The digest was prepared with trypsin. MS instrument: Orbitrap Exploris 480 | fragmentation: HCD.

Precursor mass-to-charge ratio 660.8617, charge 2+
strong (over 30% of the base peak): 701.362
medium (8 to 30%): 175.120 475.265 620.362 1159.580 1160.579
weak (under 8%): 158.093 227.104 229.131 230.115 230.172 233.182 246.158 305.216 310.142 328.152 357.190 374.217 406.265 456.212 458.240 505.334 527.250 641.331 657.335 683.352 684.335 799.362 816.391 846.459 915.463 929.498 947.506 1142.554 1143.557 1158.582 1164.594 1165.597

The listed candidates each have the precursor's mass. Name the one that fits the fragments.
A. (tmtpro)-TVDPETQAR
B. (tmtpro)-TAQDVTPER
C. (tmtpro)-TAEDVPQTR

A fits best. Count of matched b and y ions: 12 for A, 3 for B and 3 for C.

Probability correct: 99%
Peak annotations:
- y1-NH3, 158.093
- y1, 175.120
- internal PE, 227.104
- y2-NH3, 229.131
- internal TQ, 230.115
- y2, 246.158
- whole tag, 305.216
- internal PET-H2O, 310.142
- internal PET, 328.152
- y3-NH3, 357.190
- y3, 374.217
- b1, 406.265
- internal PETQ, 456.212
- y4-NH3, 458.240
- y4, 475.265
- b2, 505.334
- internal PETQA, 527.250
- b3, 620.362
- y6-H2O, 683.352
- y6-NH3, 684.335
- y6, 701.362
- y7-NH3, 799.362
- y7, 816.391
- b5, 846.459
- y8, 915.463
- b6-H2O, 929.498
- b6, 947.506